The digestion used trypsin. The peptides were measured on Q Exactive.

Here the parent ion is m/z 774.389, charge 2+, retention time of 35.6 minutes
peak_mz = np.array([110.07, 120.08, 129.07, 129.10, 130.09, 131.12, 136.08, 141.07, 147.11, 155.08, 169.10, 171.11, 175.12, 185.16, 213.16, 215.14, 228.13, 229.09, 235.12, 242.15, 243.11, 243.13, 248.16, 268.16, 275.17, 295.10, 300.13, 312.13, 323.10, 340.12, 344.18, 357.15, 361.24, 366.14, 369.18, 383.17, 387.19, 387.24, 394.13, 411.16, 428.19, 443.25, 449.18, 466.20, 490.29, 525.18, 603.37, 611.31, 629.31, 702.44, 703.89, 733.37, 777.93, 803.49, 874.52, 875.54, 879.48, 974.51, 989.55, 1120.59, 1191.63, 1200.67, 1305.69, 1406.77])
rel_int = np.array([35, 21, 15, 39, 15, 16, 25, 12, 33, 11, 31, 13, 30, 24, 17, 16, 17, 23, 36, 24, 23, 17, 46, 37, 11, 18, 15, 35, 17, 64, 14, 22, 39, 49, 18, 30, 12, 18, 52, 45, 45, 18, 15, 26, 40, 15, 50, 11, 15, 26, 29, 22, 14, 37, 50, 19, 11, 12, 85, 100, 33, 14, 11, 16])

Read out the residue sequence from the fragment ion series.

The 2+ precursor at m/z 774.389 corresponds to a neutral mass of 1546.763 Da.

Reading from the C-terminal end, the y series starts at water plus a proton (19.018):
y1 147.11: +128.09 = K
y2 248.16: +101.05 = T
y3 361.24: +113.08 = L/I
y4 490.29: +129.05 = E
y5 603.37: +113.08 = L/I
y6 702.44: +99.07 = V
y7 803.49: +101.05 = T
y8 874.52: +71.03 = A
y9 989.55: +115.03 = D
y10 1120.59: +131.04 = M
y11 1191.63: +71.04 = A
y12 1305.69: +114.06 = N
MH+ minus the last y ion: 242.08 = a gap, not read here

b ions read from the N-terminal end; the starting point is a proton (1.007):
b? 129.07: +128.06 = maybe Q, or A + G; order not shown
b? 243.11: +114.04 = N
b? 357.15: +114.04 = N
b? 428.19: +71.04 = A

Together the steps give <128.06>NNAMDATVLELTK, with each open stretch written as its mass. Leu and Ile weigh the same, so both are written L.

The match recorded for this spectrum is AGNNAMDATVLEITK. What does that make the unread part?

AG weighs 128.059, for the gap of 128.06.
The peptide's calculated mass is 1546.766 Da.

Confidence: 99%
Identified fragments:
129.07	b2
129.10	y1-H2O
130.09	y1-NH3
147.11	y1
185.16	VL-CO internal
213.16	VL internal
215.14	IT internal
229.09	NN internal
243.11	b3
243.13	LE internal
248.16	y2
300.13	NNA internal
340.12	b4-NH3
344.18	EIT internal
357.15	b4
361.24	y3
387.19	DATV internal
411.16	b5-NH3
428.19	b5
443.25	TVLE internal
490.29	y4
603.37	y5
702.44	y6
803.49	y7
874.52	y8
989.55	y9
1120.59	y10
1191.63	y11
1305.69	y12